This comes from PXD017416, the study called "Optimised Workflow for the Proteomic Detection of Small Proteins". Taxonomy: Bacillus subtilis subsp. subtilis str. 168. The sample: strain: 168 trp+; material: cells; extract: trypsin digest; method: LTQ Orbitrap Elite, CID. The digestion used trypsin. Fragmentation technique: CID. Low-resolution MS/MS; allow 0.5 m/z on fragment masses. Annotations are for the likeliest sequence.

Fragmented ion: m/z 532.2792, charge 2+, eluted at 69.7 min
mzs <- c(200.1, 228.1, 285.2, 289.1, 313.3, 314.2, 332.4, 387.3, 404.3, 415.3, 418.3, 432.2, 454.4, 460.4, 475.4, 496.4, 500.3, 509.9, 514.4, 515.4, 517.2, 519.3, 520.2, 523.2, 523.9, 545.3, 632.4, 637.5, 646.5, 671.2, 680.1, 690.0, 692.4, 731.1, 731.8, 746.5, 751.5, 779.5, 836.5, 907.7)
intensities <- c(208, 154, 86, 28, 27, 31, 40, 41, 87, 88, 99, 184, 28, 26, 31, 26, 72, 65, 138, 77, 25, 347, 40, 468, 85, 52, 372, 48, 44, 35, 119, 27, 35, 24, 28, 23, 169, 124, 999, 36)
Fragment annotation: a(2)+ (200.1), b(2)+ (228.1), b(3)+ (285.2), y(2)+ (289.1), a(4)+ (404.3), y(3)+ (418.3), b(4)+ (432.2), y(8)++ (475.4), y(4)+ (519.3), y(4)+ iso1 (520.2), precursor-H2O++ (523.2), b(5)+ (545.3), y(5)+ (632.4), b(6)+ (646.5), y(6)+ (779.5), y(7)+ (836.5)
Proposed peptides:
- (cam)-GLGFITENR [85%]
- another sequence or form [15%]
Modified residues: carbamidomethylation on the N-terminus
Formula: C46H74N14O15
Matched intensity: 72%
Bonds covered: 7 of 8
Protein: Ribose import ATP-binding protein RbsA (rbsA, P36947)
Residues: 327-335
Observed mass: 1062.544 Da
Residues whose order the peaks leave open: N8-R9